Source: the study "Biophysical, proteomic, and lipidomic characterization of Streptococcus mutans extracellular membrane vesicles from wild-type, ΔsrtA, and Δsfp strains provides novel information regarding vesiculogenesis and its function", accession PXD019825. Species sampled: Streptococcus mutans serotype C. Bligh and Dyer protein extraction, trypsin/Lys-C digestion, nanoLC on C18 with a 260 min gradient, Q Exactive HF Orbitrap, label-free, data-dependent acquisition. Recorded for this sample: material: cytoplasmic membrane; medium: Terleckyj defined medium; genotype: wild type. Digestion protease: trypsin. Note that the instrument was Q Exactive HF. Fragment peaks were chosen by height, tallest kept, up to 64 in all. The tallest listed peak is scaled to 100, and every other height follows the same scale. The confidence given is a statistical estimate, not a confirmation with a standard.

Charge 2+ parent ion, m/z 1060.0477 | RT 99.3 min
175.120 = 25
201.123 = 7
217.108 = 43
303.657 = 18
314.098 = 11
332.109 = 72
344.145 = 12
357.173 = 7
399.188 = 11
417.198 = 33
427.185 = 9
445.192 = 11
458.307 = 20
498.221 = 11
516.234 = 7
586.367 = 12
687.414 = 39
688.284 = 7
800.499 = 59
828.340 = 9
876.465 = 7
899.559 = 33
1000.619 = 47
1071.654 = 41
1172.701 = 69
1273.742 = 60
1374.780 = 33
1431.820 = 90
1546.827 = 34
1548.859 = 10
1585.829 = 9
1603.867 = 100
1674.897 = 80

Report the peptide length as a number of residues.
The peptide is 21 residues long.

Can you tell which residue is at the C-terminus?
Arginine, written R.

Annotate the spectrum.
175.120  y1
201.123  internal TV
314.098  b3-H2O
332.109  b3
344.145  internal N(deam)DI
417.198  a4
427.185  b4-H2O
445.192  b4
458.307  y4
498.221  b5-H2O
516.234  b5
586.367  y5
687.414  y6
688.284  b7
800.499  y7
828.340  b9-H2O
899.559  y8
1000.619  y9
1071.654  y10
1172.701  y11
1273.742  y12
1374.780  y13
1431.820  y14
1546.827  y15
1585.829  y16-H2O
1603.867  y16
1674.897  y17

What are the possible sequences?
TN(deam)DIAGDGTTTATVLTQAIVR (0.98)

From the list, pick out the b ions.
b3, b4, b5 and b7.